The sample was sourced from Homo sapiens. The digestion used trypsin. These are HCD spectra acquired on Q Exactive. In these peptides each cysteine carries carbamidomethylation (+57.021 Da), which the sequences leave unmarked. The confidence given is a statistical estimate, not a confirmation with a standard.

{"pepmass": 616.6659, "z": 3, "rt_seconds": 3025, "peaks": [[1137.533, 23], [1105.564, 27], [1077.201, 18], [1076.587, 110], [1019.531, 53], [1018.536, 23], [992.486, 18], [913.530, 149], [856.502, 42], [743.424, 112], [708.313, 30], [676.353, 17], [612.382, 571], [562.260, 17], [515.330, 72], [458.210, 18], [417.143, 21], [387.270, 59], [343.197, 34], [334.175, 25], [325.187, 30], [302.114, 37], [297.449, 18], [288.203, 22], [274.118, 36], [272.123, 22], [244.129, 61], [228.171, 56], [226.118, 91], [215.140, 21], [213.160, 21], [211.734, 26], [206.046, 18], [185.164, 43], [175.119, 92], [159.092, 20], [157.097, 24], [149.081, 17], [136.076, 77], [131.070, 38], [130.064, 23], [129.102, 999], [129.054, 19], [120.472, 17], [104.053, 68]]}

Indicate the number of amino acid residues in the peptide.
The peptide has 15 residues.

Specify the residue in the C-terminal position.
That is arginine (R).

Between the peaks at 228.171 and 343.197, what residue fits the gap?
They sit 115.026 apart, and that matches aspartate (D) (residue mass 115.027).

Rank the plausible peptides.
VKDWDKYGLMPQVLR
Certainty: firm

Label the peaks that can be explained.
104.053 [imm(M)], 136.076 [imm(Y)], 159.092 [imm(W)], 175.119 [y1+], 185.164 [internal VL-CO], 213.160 [internal VL], 226.118 [internal PQ], 228.171 [b2+], 244.129 [internal KD], 274.118 [internal DW-CO], 288.203 [y2+], 302.114 [internal DW], 325.187 [b3-H2O+], 334.175 [internal YGL], 343.197 [b3+], 387.270 [y3+], 417.143 [internal DWD], 515.330 [y4+], 612.382 [y5+], 743.424 [y6+], 856.502 [y7+], 913.530 [y8+], 992.486 [b8+], 1076.587 [y9+], 1105.564 [b9+]

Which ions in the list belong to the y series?
y1, y2, y3, y4, y5, y6, y7, y8 and y9.

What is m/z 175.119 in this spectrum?
m/z 175.119 is assigned as y1+, that is, the last residue (R), charge 1+.